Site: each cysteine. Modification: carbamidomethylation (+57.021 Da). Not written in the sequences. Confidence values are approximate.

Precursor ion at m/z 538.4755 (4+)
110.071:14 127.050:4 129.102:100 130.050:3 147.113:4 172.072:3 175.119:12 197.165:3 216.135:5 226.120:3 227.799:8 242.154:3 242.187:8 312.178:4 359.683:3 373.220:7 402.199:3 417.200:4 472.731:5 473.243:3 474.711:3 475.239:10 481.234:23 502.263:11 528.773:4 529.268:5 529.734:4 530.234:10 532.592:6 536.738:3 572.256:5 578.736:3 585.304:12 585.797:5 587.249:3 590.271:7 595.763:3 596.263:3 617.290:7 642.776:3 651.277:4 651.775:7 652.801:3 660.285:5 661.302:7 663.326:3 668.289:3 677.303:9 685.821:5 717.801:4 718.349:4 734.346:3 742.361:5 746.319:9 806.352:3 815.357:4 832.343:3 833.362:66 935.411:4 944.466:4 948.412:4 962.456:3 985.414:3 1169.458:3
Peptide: SKADEEGDENQDDKDYHR [99%]
Elemental formula: C85H127N27O39
Theoretical neutral mass: 2149.8784 Da
Precursor mass error: -2.6 ppm
Share of listed intensity explained: 26%
Protein match: Polycomb group RING finger protein 5 (Pcgf5, Q3UK78)
Location: 117-134
Protein's organism: Mus musculus
Neutral mass: 2149.873 Da
Stretches of unproven order: S1-K2, A3-D4, N10-Q11
Peak assignments: Imm-H = 110.071, y(1) = 175.119, y(3) = 475.239, y(8)-NH3 2+ = 530.234, y(12) 2+ = 746.319, y(10)-NH3 2+ = 651.775, y(4) = 590.271, b(6) = 660.285, y(4)-H2O = 572.256, b(2) = 216.135, y(10)-H2O 2+ = 651.277, y(7) = 948.412, y(8)-H2O 2+ = 529.734, y(2) = 312.178, y(11) 2+ = 717.801, y(6) 2+ = 417.200, y(9)-NH3 2+ = 587.249, y(7) 2+ = 474.711, y(5) 2+ = 359.683, y(9) 2+ isotope = 596.263, y(9) 2+ = 595.763, b(4) = 402.199, b(8) = 832.343
Probably co-isolated: LKSEDEPTR [z=2] - b(2) = 242.187, y(3) = 373.220, y(4) = 502.263, y(5) = 617.290, y(7) = 833.362

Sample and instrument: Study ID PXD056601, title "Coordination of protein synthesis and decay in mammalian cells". Derived from Mus musculus. Protease: trypsin. Spectra were acquired by HCD fragmentation; the instrument was Orbitrap Exploris 480.